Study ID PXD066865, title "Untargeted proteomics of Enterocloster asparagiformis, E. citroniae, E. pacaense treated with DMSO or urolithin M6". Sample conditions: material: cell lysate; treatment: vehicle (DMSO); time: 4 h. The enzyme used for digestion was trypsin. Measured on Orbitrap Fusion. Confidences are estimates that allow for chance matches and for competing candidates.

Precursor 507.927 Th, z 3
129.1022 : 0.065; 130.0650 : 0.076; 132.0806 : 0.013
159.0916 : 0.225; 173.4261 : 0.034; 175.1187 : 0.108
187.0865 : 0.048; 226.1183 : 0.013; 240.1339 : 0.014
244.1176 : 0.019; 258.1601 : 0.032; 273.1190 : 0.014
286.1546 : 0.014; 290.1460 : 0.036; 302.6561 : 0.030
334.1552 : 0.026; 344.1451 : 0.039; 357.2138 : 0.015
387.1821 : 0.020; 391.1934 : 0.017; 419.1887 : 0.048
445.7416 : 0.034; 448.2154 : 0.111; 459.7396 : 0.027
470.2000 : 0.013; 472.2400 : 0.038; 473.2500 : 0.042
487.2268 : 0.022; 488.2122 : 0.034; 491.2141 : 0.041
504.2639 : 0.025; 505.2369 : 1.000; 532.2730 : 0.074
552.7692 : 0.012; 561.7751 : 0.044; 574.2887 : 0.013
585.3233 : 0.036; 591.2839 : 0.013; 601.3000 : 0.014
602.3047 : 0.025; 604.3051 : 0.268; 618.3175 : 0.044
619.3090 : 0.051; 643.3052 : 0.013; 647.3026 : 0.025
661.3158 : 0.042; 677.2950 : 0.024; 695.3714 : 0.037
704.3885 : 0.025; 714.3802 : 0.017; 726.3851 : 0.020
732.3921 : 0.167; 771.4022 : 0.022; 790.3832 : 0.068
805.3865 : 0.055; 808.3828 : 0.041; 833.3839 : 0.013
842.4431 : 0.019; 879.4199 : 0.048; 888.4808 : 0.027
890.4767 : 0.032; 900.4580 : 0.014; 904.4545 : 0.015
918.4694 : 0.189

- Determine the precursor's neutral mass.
  The value is 1520.759 Da, the product of (m/z − 1.00728) and 3.

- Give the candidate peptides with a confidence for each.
  1. IKDDLFWVGGTDR: 99%

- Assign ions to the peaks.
  159.09 -> immonium W, 175.12 -> y1, 244.12 -> y5-H2O++, 258.16 -> WV-CO internal, 273.12 -> y2-NH3, 286.15 -> WV internal, 290.15 -> y2, 302.66 -> y6++, 334.16 -> FW internal, 344.15 -> DDL internal, 357.21 -> b3, 387.18 -> y7-NH3++, 391.19 -> y3, 448.22 -> y4, 459.74 -> b7++, 472.24 -> b4, 487.23 -> y5-H2O, 488.21 -> y5-NH3, 491.21 -> DDLF internal, 505.24 -> y5, 585.32 -> b5, 604.31 -> y6, 714.38 -> b6-H2O, 732.39 -> b6, 790.38 -> y7, 890.48 -> a7, 900.46 -> b7-H2O, 918.47 -> b7

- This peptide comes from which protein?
  Flavorubredoxin (ABID13_000168, A0A3E2VFB8, Enterocloster citroniae), residues 7 to 19 (other genes whose proteins hold it: 1).

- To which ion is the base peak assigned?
  The m/z 505.2369 peak is y5, meaning the last 5 residues (GGTDR), charge 1+.

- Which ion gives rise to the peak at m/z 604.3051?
  m/z 604.3051: y6, the last 6 residues (VGGTDR), charge 1+.